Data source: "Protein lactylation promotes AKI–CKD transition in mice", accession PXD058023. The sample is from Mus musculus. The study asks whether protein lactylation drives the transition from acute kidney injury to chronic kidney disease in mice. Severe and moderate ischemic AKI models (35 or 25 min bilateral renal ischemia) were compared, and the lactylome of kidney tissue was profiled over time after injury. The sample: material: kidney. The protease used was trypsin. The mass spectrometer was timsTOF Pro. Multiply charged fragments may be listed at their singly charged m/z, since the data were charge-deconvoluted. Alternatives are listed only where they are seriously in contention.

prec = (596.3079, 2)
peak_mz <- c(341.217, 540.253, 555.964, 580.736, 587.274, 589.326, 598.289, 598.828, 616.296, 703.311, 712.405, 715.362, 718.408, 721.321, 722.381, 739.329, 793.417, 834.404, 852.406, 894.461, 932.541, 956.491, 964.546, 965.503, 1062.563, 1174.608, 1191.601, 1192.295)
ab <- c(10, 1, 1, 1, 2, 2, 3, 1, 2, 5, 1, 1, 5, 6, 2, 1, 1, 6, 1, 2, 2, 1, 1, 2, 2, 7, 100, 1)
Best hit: EMK[+86.0368]NYVPPK
How sure: less likely
Observed mass: 1190.601 Da
Ions assigned: y3 at 341.22, y8 at 1062.56, prec at 1191.60